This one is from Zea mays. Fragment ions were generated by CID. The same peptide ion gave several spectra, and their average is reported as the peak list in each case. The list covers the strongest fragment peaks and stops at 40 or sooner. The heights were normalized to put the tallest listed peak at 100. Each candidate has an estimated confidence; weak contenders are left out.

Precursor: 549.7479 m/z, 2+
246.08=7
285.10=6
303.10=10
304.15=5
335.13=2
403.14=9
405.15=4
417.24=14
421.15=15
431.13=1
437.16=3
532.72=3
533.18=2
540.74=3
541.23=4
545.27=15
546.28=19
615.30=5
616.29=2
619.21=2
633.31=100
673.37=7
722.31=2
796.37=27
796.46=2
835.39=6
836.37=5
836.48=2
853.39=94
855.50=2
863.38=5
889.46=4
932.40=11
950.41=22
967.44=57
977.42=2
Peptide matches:
#1 MNGYSEIER (99%)
Mods: none | Elemental formula: C45H71N13O17S | Theoretical neutral mass: 1097.4812 Da | Intensity explained: 82% | Backbone bonds with an ion: 7 of 8 | Source protein: ATP synthase subunit b, chloroplastic (atpF, P48186) | Location: 97-105 | Species: Zea mays | Order taken from the database: E8-R9
Annotated peaks: 246.08 -> b2, 285.10 -> b3-H2O, 303.10 -> b3, 304.15 -> y2, 335.13 -> internal NGY, 417.24 -> y3, 437.16 -> internal GYSE, 540.74 -> prec-H2O^2, 541.23 -> prec-NH3^2, 546.28 -> y4, 615.30 -> y5-H2O, 616.29 -> y5-NH3, 633.31 -> y5, 796.37 -> y6, 835.39 -> y7-H2O, 836.37 -> y7-NH3, 853.39 -> y7, 950.41 -> y8-NH3, 967.44 -> y8